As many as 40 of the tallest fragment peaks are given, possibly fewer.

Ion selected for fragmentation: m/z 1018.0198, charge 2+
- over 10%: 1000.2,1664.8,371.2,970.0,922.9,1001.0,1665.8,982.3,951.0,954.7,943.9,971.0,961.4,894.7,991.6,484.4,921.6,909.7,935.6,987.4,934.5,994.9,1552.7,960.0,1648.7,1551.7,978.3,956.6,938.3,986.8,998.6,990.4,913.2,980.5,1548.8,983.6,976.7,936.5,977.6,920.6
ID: TQVTVQYM[+15.9949]QDNGAVIPVR
Confidence: 60%
Neutral mass: 2034.025 Da
Peak identities: 371.2 -> y3, 484.4 -> y4, 1551.7 -> b14, 1664.8 -> b15, 894.7 -> y16-H2O++, 1552.7 -> b14 13C, 1665.8 -> b15 13C

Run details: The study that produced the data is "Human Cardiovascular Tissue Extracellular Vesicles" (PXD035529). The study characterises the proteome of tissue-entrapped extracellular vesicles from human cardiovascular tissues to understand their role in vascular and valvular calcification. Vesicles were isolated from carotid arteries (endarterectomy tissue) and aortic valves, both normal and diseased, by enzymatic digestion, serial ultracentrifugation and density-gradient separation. Experimental condition: organism: Homo sapiens; material: aortic valve tissue extracellular vesicles. Protease used: trypsin. Setup: Orbitrap Fusion Lumos, CID. MS2 resolution: low (0.5 m/z tolerance).